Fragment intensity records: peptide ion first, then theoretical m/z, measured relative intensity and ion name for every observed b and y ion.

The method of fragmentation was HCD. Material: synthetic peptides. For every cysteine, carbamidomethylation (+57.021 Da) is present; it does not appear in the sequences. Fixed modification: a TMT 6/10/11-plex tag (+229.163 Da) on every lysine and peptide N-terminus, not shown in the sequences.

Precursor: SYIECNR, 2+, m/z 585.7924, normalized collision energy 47
175.119; 669 = y1
289.162; 140 = y2
317.202; 549 = b1
449.193; 250 = y3
480.266; 999 = b2
578.235; 100 = y4
593.350; 509 = b3
691.319; 60 = y5
722.392; 290 = b4
854.383; 100 = y6

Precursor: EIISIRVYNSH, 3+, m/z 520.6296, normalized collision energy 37
156.077; 999 = y1
243.109; 160 = y2
357.152; 30 = y3
359.213; 140 = b1
471.303; 180 = b6^2
472.297; 200 = b2
544.796; 20 = y9^2
585.381; 120 = b3
601.338; 20 = y10^2
602.369; 140 = b8^2
619.283; 30 = y5
659.390; 480 = b9^2
672.413; 130 = b4
702.906; 410 = b10^2
775.385; 10 = y6
785.497; 20 = b5
975.501; 30 = y8
1088.585; 20 = y9
1201.669; 10 = y10

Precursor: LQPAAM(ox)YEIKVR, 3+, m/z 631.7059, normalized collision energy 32
175.119; 666 = y1
343.254; 666 = b1
372.768; 666 = y4^2
471.313; 999 = b2
710.440; 333 = b5
711.902; 666 = y10^2
775.932; 333 = y11^2
859.999; 333 = b11^2

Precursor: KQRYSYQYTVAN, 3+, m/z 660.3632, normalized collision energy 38
133.061; 693 = y1
204.098; 340 = y2
303.166; 23 = y3
436.298; 57 = b3^2
517.829; 23 = b4^2
561.345; 57 = b5^2
587.428; 45 = b1
642.877; 216 = b6^2
706.906; 999 = b7^2
788.438; 477 = b8^2
838.962; 477 = b9^2
888.496; 79 = b10^2
924.014; 23 = b11^2

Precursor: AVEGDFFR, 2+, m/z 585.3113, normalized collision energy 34
175.119; 330 = y1
301.207; 170 = b1
322.187; 30 = y2
400.276; 120 = b2
469.256; 769 = y3
529.318; 140 = b3
584.283; 10 = y4
586.340; 50 = b4
641.304; 170 = y5
701.367; 999 = b5
770.347; 80 = y6
848.435; 350 = b6
869.415; 120 = y7
995.504; 130 = b7

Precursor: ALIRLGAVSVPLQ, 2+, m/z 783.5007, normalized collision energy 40
147.076; 999 = y1
260.160; 649 = y2
301.207; 210 = b1
357.213; 519 = y3
414.291; 260 = b2
427.295; 50 = b6^2
462.813; 120 = b7^2
512.347; 190 = b8^2
527.375; 190 = b3
555.863; 949 = b9^2
605.398; 200 = b10^2
653.924; 180 = b11^2
683.477; 110 = b4
710.466; 70 = b12^2
924.619; 100 = b7
1023.688; 90 = b8
1110.720; 490 = b9
1209.788; 160 = b10
1265.794; 70 = y12

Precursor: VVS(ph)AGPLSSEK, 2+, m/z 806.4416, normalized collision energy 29
329.239; 999 = b1
376.276; 589 = y1
428.307; 629 = b2
505.318; 140 = y2
592.350; 250 = y3
666.343; 50 = b4
679.382; 330 = y4
723.364; 140 = b5
792.466; 30 = y5
889.519; 350 = y6
933.501; 40 = b7
946.541; 420 = y7
1017.578; 360 = y8
1184.576; 60 = y9

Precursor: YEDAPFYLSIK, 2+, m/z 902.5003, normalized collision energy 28
376.276; 350 = y1
393.234; 120 = b1
489.360; 120 = y2
522.276; 150 = b2
576.392; 230 = y3
637.303; 999 = b3
689.476; 120 = y4
708.340; 400 = b4
805.393; 30 = b5
852.539; 90 = y5
952.461; 80 = b6
999.608; 30 = y6
1096.660; 230 = y7
1115.525; 70 = b7
1167.698; 340 = y8
1228.609; 60 = b8
1282.724; 50 = y9
1315.641; 30 = b9
1411.767; 40 = y10
1428.725; 20 = b10